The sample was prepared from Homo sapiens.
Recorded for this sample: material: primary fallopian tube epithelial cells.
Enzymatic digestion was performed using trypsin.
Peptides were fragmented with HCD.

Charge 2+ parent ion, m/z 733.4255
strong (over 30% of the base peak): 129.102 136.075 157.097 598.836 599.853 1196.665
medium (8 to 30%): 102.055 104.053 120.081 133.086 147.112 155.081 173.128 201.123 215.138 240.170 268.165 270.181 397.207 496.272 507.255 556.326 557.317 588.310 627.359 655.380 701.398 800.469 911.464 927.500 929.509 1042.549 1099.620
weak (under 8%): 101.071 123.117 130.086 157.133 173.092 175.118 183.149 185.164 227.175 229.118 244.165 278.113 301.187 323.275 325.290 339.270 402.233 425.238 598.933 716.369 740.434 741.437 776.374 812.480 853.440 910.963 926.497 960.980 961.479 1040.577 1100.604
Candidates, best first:
1. (carb)-LLPGIEVLWTGPK: 0.99
Theoretical neutral mass: 1464.8341 Da
Mass error: +1.6 ppm
Order not fixed by the main ion series: G4-I5
Peak labels:
147.11 → y1
244.17 → y2
301.19 → y3
402.23 → y4
588.31 → y5
701.40 → y6
800.47 → y7
929.51 → y8
1099.62 → y10
1196.67 → y11
598.84 → y11(2+)
655.38 → y12(2+)
157.10 → b1
270.18 → b2
130.09 → y1-NH3
129.10 → a1
155.08 → internal PG
201.12 → internal EV-CO
229.12 → internal EV
268.17 → internal LPG
397.21 → internal PGIE
496.27 → internal PGIEV
102.06 → immonium E